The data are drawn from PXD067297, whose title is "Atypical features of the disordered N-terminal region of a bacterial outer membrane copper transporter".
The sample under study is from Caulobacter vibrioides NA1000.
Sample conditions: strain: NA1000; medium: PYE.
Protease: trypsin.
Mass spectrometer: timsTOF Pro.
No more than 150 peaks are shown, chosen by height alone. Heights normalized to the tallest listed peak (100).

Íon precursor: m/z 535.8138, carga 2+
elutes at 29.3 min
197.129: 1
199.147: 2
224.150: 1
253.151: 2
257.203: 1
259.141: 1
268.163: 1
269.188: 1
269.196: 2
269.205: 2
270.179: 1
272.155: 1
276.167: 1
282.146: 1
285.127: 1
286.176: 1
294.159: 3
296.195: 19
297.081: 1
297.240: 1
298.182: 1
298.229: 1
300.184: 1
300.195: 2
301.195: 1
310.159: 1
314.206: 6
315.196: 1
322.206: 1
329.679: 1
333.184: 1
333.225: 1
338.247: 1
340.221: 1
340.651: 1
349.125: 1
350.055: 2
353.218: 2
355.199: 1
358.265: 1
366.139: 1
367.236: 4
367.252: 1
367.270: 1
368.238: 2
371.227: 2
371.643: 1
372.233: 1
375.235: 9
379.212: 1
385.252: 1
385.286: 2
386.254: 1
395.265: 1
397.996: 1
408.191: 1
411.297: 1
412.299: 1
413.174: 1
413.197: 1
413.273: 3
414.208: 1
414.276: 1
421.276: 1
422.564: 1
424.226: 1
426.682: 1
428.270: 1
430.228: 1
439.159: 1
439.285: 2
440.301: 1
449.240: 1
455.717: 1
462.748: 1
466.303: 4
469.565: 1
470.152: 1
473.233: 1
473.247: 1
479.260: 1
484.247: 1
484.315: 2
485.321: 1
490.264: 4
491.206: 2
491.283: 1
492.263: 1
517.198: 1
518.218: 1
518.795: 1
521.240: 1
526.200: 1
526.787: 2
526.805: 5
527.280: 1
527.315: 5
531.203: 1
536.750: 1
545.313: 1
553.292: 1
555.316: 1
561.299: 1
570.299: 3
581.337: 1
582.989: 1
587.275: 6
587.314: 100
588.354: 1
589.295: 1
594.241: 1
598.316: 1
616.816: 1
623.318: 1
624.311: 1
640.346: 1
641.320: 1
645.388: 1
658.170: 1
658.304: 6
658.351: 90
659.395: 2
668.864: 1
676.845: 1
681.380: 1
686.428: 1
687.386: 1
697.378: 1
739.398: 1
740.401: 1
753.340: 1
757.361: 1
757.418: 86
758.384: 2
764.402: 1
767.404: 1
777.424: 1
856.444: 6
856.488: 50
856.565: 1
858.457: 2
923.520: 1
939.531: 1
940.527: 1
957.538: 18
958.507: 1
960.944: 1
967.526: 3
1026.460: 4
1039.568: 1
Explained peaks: y2 at 276.167, y3 at 375.235, y4 at 490.264, y5 at 587.314, y5++ at 294.159, y6 at 658.351, y6++ at 329.679, y7 at 757.418, y7++ at 379.212, y8 at 856.488, y9 at 957.538, b3 at 314.206, b4 at 413.273, b5 at 484.315, y2-NH3 at 259.141, y4-NH3 at 473.233, y6-H2O at 640.346, y6-NH3 at 641.320, y7-H2O at 739.398, y9-H2O at 939.531, b2-H2O at 197.129, b3-H2O at 296.195, b4-H2O at 395.265, b5-H2O at 466.303, parent-H2O++ at 526.805, int(VAP) at 268.163, int(VVA) at 270.179, int(TVVA) at 371.227, int(TVVA) 13C at 372.233, b4 13C at 414.276, b5 13C at 485.321, y7-H2O 13C at 740.401, y9-H2O 13C at 940.527
Sequence: ITVVAPDVTR (prob. 99%)
Error: -0.1 ppm
Intensity explained: 74%
Bond coverage: 8 of 9
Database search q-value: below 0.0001
Protein match: Pectin lyase-related protein (CCNA_03521, A0A0H3CDA9)
Species: Caulobacter vibrioides
Residues whose order the peaks leave open: T9-R10